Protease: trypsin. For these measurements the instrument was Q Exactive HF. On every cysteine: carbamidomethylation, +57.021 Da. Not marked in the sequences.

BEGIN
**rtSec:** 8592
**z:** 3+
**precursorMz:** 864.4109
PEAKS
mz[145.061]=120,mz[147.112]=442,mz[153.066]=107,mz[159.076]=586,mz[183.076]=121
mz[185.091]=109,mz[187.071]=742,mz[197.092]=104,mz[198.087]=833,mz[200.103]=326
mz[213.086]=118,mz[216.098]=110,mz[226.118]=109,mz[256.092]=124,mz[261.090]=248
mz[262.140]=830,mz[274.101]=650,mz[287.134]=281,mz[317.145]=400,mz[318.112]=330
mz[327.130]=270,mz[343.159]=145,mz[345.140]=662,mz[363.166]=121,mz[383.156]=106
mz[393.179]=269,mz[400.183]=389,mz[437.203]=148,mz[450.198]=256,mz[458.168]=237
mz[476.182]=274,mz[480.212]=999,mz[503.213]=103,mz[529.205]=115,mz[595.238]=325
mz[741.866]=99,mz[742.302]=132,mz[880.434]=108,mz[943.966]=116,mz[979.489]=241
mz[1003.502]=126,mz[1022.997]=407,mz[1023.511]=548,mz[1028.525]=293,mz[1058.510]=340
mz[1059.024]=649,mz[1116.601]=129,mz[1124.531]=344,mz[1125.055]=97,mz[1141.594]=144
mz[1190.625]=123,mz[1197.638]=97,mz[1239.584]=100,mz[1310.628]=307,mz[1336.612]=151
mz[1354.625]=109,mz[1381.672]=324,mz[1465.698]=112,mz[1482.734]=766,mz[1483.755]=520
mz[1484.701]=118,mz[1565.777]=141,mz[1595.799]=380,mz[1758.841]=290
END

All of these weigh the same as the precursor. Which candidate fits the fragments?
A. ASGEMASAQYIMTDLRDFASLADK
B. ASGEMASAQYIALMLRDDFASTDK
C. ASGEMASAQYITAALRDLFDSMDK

Candidate C: ASGEMASAQYITAALRDLFDSMDK. Match counts for b and y ions: 14 for A, 14 for B and 23 for C.

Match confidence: near certain
Annotation: 480.212 y4 | 198.087 b3-H2O | 262.140 y2 | 1482.734 y13 | 187.071 int(GE) | 345.140 b4 | 274.101 int(SGE) | 159.076 b2 | 147.112 y1 | 1022.997 y18^2 | 317.145 a4 | 1595.799 y14 | 1058.510 y19^2 | 318.112 int(GEM) | 200.103 int(AQ) | 595.238 y5 | 1381.672 y12 | 1310.628 y11 | 1758.841 y15 | 287.134 int(SAQ) | 476.182 b5 | 327.130 b4-H2O | 393.179 y3 | 450.198 int(SAQY) | 261.090 int(EM) | 979.489 y17^2 | 458.168 b5-H2O | 742.302 y6 | 256.092 int(SGE-H2O) | 363.166 int(AQY) | 145.061 int(SG) | 943.966 y16^2 | 529.205 b6-H2O | 1465.698 b15 | 216.098 b3 | 197.092 y3^2 | 1239.584 y10 | 741.866 y13^2